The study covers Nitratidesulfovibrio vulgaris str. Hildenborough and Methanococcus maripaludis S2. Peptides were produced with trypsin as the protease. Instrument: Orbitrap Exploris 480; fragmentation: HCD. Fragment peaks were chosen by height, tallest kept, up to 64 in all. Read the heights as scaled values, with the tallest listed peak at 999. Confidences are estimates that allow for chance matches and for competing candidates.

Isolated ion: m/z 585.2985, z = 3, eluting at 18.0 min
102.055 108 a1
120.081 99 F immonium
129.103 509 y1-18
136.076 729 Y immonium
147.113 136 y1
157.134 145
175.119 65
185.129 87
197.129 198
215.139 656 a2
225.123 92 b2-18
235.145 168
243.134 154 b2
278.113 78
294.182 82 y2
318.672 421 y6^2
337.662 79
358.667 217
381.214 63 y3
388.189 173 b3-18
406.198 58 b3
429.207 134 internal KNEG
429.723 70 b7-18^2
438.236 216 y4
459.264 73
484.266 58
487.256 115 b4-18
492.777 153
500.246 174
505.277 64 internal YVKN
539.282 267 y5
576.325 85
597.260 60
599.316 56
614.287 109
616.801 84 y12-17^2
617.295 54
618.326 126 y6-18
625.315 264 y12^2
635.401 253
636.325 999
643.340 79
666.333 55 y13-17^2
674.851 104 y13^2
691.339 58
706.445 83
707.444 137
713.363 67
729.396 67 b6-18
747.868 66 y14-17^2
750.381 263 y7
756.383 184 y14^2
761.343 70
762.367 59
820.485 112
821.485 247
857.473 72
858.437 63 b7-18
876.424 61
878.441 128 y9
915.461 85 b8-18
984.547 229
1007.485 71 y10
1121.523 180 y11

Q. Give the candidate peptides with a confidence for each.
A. ELYVKNEGANPTGSFK
Assignment confidence: 0.99

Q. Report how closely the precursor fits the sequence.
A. The error is +3.1 ppm relative to the theoretical m/z of 585.2967.

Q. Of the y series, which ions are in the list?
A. y1, y2, y3, y4, y5, y6, y7, y9, y10, y11, y12, y13 and y14.

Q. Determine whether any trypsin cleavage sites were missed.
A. Missed cleavage count: 1; located after K5.